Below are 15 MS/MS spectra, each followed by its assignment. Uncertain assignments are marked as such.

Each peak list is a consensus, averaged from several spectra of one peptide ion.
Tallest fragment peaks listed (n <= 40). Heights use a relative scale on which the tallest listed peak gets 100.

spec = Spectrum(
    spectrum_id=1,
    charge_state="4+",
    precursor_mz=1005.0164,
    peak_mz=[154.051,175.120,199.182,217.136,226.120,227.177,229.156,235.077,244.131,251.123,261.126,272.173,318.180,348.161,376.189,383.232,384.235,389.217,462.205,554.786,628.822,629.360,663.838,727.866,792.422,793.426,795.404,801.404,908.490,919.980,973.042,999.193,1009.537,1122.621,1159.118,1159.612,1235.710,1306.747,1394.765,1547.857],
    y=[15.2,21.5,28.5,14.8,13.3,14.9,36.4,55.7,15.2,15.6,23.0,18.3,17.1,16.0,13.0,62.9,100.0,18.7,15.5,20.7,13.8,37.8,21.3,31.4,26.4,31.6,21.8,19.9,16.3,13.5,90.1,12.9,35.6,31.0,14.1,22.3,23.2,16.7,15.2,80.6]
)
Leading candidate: LLDPNRFHDFAQFVEEQKNYRPVADAVAMLLAGNK
Probability correct: 60%
Runners-up: nothing close
Ions assigned:
m/z 318.180: y3
m/z 389.217: y4
m/z 1159.118: y21^2
m/z 227.177: b2
m/z 554.786: b9^2
m/z 663.838: b11^2
m/z 727.866: b12^2
m/z 801.404: b13^2
m/z 244.131: y2-NH3
m/z 199.182: a2
m/z 376.189: internal FVE
m/z 462.205: internal DFAQ
m/z 1159.612: y21^2+i

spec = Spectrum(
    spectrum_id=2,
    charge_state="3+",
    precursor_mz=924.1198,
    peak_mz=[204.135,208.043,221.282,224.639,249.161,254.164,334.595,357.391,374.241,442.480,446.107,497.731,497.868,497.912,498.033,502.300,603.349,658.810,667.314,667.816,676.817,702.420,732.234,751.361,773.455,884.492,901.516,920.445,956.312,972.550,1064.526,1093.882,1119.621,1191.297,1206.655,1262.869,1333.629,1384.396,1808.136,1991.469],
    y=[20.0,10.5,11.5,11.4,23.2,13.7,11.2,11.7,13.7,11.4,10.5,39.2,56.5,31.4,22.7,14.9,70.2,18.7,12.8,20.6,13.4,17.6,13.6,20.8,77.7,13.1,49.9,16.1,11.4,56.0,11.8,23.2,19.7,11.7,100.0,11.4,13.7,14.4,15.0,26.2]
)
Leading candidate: KLYN[Deamidated]LKDH[Phospho]N[Deamidated]EQVSFAQAVTQGLGK
Probability correct: 90%
Runners-up: nothing close
Chemical formula: C119H189N32O42P
Matched intensity: 47%
Ions assigned:
m/z 204.135: y2
m/z 374.241: y4
m/z 502.300: y5
m/z 603.349: y6
m/z 702.420: y7
m/z 773.455: y8
m/z 901.516: y9
m/z 972.550: y10
m/z 1119.621: y11
m/z 1206.655: y12
m/z 884.492: y9-NH3

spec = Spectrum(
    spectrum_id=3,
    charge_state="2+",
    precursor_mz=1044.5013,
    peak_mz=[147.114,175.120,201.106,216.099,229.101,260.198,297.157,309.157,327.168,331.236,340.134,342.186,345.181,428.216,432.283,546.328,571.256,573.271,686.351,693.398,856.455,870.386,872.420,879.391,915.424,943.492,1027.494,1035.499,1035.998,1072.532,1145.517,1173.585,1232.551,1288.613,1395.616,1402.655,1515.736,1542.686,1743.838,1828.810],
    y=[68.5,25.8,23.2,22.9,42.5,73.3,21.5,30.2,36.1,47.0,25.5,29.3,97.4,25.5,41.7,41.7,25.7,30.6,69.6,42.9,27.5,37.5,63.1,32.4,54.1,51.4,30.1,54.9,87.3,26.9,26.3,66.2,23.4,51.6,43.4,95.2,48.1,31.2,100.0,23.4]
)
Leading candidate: KSEPMLNDTESYFNTAIK
Probability correct: 99%
Runners-up: nothing close
Chemical formula: C91H142N22O32S
Matched intensity: 91%
Ions assigned:
m/z 147.114: y1
m/z 260.198: y2
m/z 331.236: y3
m/z 432.283: y4
m/z 546.328: y5
m/z 693.398: y6
m/z 856.455: y7
m/z 943.492: y8
m/z 1072.532: y9
m/z 1173.585: y10
m/z 1288.613: y11
m/z 1402.655: y12
m/z 1515.736: y13
m/z 1743.838: y15
m/z 872.420: y15^2
m/z 345.181: b3
m/z 573.271: b5
m/z 686.351: b6
m/z 915.424: b8
m/z 1145.517: b10
m/z 1232.551: b11
m/z 1395.616: b12
m/z 1542.686: b13
m/z 879.391: b15^2
m/z 1828.810: b16
m/z 327.168: b3-H2O
m/z 870.386: b15-H2O^2
m/z 1035.499: precursor-H2O^2
m/z 1035.998: precursor-NH3^2
m/z 201.106: internal PM-CO
m/z 216.099: internal NT
m/z 229.101: internal PM
m/z 342.186: internal PML
m/z 571.256: internal PMLND

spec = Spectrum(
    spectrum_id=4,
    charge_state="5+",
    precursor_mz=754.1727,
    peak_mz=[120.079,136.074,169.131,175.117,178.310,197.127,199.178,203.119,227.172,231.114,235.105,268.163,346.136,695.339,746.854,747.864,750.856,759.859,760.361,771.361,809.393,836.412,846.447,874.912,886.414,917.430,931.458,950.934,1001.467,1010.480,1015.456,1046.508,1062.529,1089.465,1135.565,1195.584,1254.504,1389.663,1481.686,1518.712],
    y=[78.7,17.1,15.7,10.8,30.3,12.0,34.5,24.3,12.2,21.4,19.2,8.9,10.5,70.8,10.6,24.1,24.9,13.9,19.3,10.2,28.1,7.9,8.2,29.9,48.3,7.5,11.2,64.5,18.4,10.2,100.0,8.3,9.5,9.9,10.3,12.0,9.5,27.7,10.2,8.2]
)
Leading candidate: LIDYGFHAPTMSFPVAGTLMVEPTESESKVELDR
Probability correct: 90%
Runners-up: nothing close
Chemical formula: C168H260N40O54S2
Matched intensity: 56%
Ions assigned:
m/z 175.117: y1
m/z 1062.529: y9
m/z 1389.663: y12
m/z 695.339: y12^2
m/z 1518.712: y13
m/z 759.859: y13^2
m/z 809.393: y14^2
m/z 874.912: y15^2
m/z 931.458: y16^2
m/z 1010.480: y18^2
m/z 227.172: b2
m/z 750.856: y13-H2O^2
m/z 199.178: a2
m/z 169.131: internal PV-CO
m/z 197.127: internal PV
m/z 203.119: internal MV-CO
m/z 231.114: internal MV
m/z 235.105: internal SF
m/z 268.163: internal PVA
m/z 120.079: immonium F
m/z 136.074: immonium Y
m/z 760.361: y13^2+i

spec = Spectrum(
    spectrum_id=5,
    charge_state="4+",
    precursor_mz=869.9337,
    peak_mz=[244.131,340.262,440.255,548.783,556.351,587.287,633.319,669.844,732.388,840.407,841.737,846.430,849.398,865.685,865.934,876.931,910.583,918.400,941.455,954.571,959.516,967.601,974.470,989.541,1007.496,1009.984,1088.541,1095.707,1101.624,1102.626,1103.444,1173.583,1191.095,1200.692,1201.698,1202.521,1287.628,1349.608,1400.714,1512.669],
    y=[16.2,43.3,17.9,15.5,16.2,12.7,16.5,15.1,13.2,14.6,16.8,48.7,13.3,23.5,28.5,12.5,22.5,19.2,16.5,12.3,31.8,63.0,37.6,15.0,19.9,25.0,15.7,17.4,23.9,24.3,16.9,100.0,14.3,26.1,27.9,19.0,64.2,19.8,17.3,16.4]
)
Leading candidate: KTNLVGLLDGYFHHEADVEGGQHLNVNVMNR
Probability correct: 90%
Runners-up: nothing close
Chemical formula: C151H234N46O47S
Matched intensity: 37%
Ions assigned:
m/z 633.319: y5
m/z 732.388: y6
m/z 846.430: y7
m/z 959.516: y8
m/z 669.844: y12^2
m/z 876.931: y16^2
m/z 941.455: y17^2
m/z 1009.984: y18^2
m/z 841.737: y22^3
m/z 974.470: y26^3
m/z 1007.496: y27^3
m/z 556.351: b5
m/z 954.571: b9
m/z 1191.095: b22^2
m/z 440.255: b4-NH3
m/z 865.685: precursor-NH3^4
m/z 865.934: precursor-NH3^4+i

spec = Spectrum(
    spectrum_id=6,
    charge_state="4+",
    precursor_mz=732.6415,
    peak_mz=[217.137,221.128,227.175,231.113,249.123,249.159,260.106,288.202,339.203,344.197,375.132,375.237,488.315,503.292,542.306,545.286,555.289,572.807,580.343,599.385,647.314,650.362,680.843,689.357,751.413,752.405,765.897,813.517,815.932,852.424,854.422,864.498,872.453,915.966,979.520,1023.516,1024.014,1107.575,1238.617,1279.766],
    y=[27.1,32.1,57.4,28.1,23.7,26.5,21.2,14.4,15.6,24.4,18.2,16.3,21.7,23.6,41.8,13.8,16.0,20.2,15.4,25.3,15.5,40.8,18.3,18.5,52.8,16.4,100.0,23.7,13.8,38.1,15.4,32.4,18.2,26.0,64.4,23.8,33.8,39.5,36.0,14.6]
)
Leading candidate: LATAVAALAVSQSN[Deamidated]VGITDRPQLAAMMAR
Probability correct: 50%
Runners-up: LATAVAALAVSQ[Deamidated]SNVGITDRPQLAAMMAR (10%)
The site of the modification is ambiguous.
Ions assigned (first sequence):
m/z 572.807: y10^2
m/z 680.843: y12^2
m/z 765.897: y14^2
m/z 1024.014: y19^2
m/z 339.203: b4-H2O
m/z 580.343: b7-H2O

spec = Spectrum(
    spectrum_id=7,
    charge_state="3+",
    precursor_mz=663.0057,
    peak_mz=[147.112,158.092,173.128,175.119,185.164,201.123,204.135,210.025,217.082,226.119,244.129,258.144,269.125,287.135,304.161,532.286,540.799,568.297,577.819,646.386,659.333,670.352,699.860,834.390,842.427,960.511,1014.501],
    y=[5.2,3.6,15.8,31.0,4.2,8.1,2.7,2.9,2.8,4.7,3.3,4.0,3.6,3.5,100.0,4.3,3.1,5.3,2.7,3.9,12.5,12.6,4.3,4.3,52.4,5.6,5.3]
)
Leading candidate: LGDRVEVRVEAVNMDER
Probability correct: 90%
Runners-up: nothing close
Chemical formula: C81H139N27O29S
Matched intensity: 70%
Ions assigned:
m/z 175.119: y1
m/z 304.161: y2
m/z 659.333: y11^2
m/z 670.352: b6
m/z 842.427: b15^2
m/z 158.092: y1-NH3
m/z 287.135: y2-NH3
m/z 258.144: a3

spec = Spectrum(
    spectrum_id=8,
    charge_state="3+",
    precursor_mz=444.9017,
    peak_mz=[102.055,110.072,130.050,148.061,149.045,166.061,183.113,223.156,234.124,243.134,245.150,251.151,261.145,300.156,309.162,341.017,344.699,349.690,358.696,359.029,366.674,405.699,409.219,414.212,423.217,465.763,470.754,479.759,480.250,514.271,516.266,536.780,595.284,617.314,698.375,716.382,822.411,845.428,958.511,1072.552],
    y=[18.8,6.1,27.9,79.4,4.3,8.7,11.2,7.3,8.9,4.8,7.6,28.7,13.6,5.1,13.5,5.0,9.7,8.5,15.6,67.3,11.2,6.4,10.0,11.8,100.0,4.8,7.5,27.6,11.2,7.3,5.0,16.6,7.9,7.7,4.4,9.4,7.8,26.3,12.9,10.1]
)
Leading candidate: LHGAHTVELNLE
Probability correct: 99%
Runners-up: nothing close
Chemical formula: C58H93N17O19
Matched intensity: 73%
Ions assigned:
m/z 148.061: y1
m/z 261.145: y2
m/z 251.151: b2
m/z 516.266: b5
m/z 617.314: b6
m/z 309.162: b6^2
m/z 716.382: b7
m/z 358.696: b7^2
m/z 845.428: b8
m/z 423.217: b8^2
m/z 958.511: b9
m/z 479.759: b9^2
m/z 1072.552: b10
m/z 536.780: b10^2
m/z 130.050: y1-H2O
m/z 243.134: y2-H2O
m/z 300.156: b6-H2O^2
m/z 698.375: b7-H2O
m/z 349.690: b7-H2O^2
m/z 414.212: b8-H2O^2
m/z 470.754: b9-H2O^2
m/z 223.156: a2
m/z 409.219: internal AHTV
m/z 102.055: immonium E
m/z 110.072: immonium H

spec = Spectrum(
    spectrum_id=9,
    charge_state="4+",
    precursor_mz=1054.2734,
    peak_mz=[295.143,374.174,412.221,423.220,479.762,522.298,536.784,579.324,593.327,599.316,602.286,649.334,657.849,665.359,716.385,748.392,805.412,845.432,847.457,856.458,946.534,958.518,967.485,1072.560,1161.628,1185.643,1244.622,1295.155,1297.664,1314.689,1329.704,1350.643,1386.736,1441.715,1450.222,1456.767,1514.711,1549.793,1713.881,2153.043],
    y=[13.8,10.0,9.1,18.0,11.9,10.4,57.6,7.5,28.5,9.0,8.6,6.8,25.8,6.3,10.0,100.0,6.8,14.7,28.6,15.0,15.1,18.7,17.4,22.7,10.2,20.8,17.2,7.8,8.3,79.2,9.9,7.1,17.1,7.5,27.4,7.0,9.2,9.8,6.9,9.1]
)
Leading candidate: LHGAHTVELNLEPSQVGN[Deamidated]EFAEKYYGPASQVVPEFVEK
Probability correct: 90%
Runners-up: nothing close
Chemical formula: C191H285N47O61
Matched intensity: 81%
Ions assigned:
m/z 522.298: y4
m/z 748.392: y6
m/z 847.457: y7
m/z 946.534: y8
m/z 1161.628: y10
m/z 1329.704: y12
m/z 665.359: y12^2
m/z 1386.736: y13
m/z 1549.793: y14
m/z 967.485: y26^3
m/z 716.385: b7
m/z 845.432: b8
m/z 423.220: b8^2
m/z 958.518: b9
m/z 479.762: b9^2
m/z 1072.560: b10
m/z 536.784: b10^2
m/z 1185.643: b11
m/z 593.327: b11^2
m/z 1314.689: b12
m/z 657.849: b12^2
m/z 1441.715: y26-H2O^2
m/z 1297.664: b12-NH3
m/z 649.334: b12-NH3^2
m/z 805.412: b15-NH3^2
m/z 374.174: internal PEF
m/z 412.221: internal PSQV
m/z 602.286: internal PEFVE

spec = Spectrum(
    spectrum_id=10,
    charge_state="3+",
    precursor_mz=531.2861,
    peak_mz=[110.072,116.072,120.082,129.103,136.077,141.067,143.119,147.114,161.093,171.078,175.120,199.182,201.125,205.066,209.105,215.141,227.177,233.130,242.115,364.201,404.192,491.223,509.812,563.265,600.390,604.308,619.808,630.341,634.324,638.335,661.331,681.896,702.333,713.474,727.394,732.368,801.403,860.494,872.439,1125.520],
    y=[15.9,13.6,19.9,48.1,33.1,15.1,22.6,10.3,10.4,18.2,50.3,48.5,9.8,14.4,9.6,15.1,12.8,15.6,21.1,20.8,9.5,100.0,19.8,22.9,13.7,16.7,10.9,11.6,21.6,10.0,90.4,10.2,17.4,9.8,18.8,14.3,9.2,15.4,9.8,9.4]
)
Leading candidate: LIKLYNDAGISNDR
Probability correct: 99%
Runners-up: nothing close
Chemical formula: C69H114N20O23
Matched intensity: 46%
Ions assigned:
m/z 175.120: y1
m/z 404.192: y3
m/z 491.223: y4
m/z 604.308: y5
m/z 661.331: y6
m/z 732.368: y7
m/z 227.177: b2
m/z 860.494: b7
m/z 199.182: a2
m/z 201.125: internal IS
m/z 136.077: immonium Y

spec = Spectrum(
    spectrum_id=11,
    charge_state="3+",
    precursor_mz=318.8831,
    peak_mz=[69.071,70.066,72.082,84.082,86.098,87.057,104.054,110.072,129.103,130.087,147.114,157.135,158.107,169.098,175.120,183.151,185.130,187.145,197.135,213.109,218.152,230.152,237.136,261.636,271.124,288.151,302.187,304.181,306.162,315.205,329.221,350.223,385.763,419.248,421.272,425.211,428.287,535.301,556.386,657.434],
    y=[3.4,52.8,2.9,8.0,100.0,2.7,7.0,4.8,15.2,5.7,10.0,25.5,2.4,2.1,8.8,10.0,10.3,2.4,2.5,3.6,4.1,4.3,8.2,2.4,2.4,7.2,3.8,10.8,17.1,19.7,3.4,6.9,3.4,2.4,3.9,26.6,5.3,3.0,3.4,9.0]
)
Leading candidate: LALTKLPAK
Probability correct: 99%
Runners-up: nothing close
Chemical formula: C45H83N11O11
Matched intensity: 67%
Ions assigned:
m/z 147.114: y1
m/z 218.152: y2
m/z 315.205: y3
m/z 158.107: y3^2
m/z 428.287: y4
m/z 556.386: y5
m/z 657.434: y6
m/z 329.221: y6^2
m/z 385.763: y7^2
m/z 185.130: b2
m/z 129.103: y1-H2O
m/z 130.087: y1-NH3
m/z 157.135: a2
m/z 169.098: internal PA
m/z 230.152: internal TK
m/z 70.066: immonium P
m/z 84.082: immonium K-NH3
m/z 86.098: immonium L/I

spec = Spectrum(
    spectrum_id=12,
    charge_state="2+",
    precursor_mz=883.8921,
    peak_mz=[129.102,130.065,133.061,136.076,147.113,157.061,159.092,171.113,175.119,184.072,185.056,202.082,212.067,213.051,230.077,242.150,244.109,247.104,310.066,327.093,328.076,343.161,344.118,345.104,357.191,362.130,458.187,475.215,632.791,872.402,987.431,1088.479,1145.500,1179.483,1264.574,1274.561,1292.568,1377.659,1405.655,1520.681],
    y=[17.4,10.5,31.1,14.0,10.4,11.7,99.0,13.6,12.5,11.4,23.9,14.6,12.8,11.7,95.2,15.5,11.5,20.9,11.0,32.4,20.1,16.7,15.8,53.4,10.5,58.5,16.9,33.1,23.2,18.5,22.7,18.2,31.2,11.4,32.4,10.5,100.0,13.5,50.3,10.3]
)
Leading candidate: LGWSQYHDTGFIDNN
Probability correct: 99%
Runners-up: nothing close
Chemical formula: C79H107N21O26
Matched intensity: 76%
Ions assigned:
m/z 133.061: y1
m/z 247.104: y2
m/z 362.130: y3
m/z 475.215: y4
m/z 171.113: b2
m/z 357.191: b3
m/z 872.402: b7
m/z 987.431: b8
m/z 1088.479: b9
m/z 1145.500: b10
m/z 1292.568: b11
m/z 1405.655: b12
m/z 1520.681: b13
m/z 230.077: y2-NH3
m/z 344.118: y3-H2O
m/z 345.104: y3-NH3
m/z 458.187: y4-NH3
m/z 1274.561: b11-H2O
m/z 1264.574: a11
m/z 1377.659: a12
m/z 244.109: internal GW
m/z 343.161: internal IDN
m/z 136.076: immonium Y
m/z 159.092: immonium W

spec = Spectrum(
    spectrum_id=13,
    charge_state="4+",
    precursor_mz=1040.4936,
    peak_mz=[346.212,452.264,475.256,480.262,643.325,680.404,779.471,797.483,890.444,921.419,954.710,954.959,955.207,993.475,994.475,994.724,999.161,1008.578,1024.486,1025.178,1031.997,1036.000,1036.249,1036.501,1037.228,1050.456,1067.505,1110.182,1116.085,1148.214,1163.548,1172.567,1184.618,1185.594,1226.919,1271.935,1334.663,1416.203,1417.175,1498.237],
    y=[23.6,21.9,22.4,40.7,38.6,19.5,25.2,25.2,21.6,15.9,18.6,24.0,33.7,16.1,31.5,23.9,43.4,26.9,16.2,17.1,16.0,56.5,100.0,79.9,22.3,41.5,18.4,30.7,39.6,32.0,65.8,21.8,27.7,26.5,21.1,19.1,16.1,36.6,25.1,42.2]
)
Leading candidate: LASAHYYDELPTEGN[Deamidated]EHGQAFRDVQLEQELLEEAQK
Probability correct: 90%
Runners-up: nothing close
Chemical formula: C181H272N48O65
Matched intensity: 58%
Ions assigned:
m/z 346.212: y3
m/z 475.256: y4
m/z 1116.085: y19^2
m/z 1184.618: y20^2
m/z 890.444: y23^3
m/z 994.475: y34^4
m/z 480.262: b5
m/z 643.325: b6
m/z 921.419: b8
m/z 1050.456: b9
m/z 1163.548: b10
m/z 1067.505: b28^3
m/z 1148.214: b30^3
m/z 1271.935: b33^3
m/z 452.264: a5
m/z 1036.000: precursor-H2O^4
m/z 1036.249: precursor-NH3^4
m/z 994.724: y34^4+i
m/z 1036.501: precursor-NH3^4+i

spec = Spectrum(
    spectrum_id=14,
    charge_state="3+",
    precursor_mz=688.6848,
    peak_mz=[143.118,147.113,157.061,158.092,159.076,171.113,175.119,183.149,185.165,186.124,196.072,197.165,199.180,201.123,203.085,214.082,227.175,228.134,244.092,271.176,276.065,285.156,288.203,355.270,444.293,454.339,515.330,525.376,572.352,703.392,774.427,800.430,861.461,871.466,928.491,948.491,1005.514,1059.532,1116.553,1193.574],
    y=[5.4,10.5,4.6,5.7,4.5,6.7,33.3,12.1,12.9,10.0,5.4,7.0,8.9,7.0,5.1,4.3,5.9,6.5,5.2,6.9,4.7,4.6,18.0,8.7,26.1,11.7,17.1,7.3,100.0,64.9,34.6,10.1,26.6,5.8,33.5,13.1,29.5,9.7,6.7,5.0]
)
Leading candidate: KIIVAC[Carbamidomethyl]DAGMGSSAMGAGVLR
Probability correct: 99%
Runners-up: nothing close
Chemical formula: C85H150N26O27S3
Matched intensity: 88%
Ions assigned:
m/z 175.119: y1
m/z 288.203: y2
m/z 444.293: y4
m/z 515.330: y5
m/z 572.352: y6
m/z 703.392: y7
m/z 774.427: y8
m/z 861.461: y9
m/z 948.491: y10
m/z 1005.514: y11
m/z 1193.574: y13
m/z 355.270: b3
m/z 454.339: b4
m/z 525.376: b5
m/z 800.430: b7
m/z 871.466: b8
m/z 928.491: b9
m/z 1059.532: b10
m/z 1116.553: b11
m/z 158.092: y1-NH3
m/z 271.176: y2-NH3
m/z 143.118: internal VA-CO
m/z 159.076: internal SA
m/z 171.113: internal VA
m/z 199.180: internal II-CO
m/z 203.085: internal AM
m/z 227.175: internal II
m/z 228.134: internal AGV
m/z 244.092: internal DAG
m/z 276.065: internal C[Carbamidomethyl]D
m/z 285.156: internal GAGV

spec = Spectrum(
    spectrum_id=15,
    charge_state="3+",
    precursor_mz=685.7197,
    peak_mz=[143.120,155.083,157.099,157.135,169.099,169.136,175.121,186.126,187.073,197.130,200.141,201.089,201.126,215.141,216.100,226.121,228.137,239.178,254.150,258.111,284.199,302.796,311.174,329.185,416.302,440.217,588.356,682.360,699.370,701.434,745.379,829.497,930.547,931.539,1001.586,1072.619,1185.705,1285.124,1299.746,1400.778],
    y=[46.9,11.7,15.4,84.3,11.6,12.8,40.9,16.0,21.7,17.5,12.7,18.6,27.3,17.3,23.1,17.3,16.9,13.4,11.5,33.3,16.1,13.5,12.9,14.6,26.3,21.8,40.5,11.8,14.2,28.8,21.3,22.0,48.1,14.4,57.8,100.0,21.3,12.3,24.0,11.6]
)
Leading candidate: LAVGEALTN[Deamidated]IAATQIGDIKR
Probability correct: 99%
Runners-up: nothing close
Chemical formula: C89H155N25O30
Matched intensity: 65%
Ions assigned:
m/z 175.121: y1
m/z 416.302: y3
m/z 588.356: y5
m/z 701.434: y6
m/z 829.497: y7
m/z 930.547: y8
m/z 1001.586: y9
m/z 1072.619: y10
m/z 1185.705: y11
m/z 284.199: b3
m/z 200.141: y3-NH3^2
m/z 157.135: a2
m/z 157.099: internal VG
m/z 187.073: internal GE
m/z 197.130: internal LT-H2O
m/z 201.089: internal EA
m/z 215.141: internal LT
m/z 228.137: internal AVG
m/z 258.111: internal GEA
m/z 931.539: y8+i

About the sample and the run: The sample was taken from Escherichia coli. Fragmented by HCD.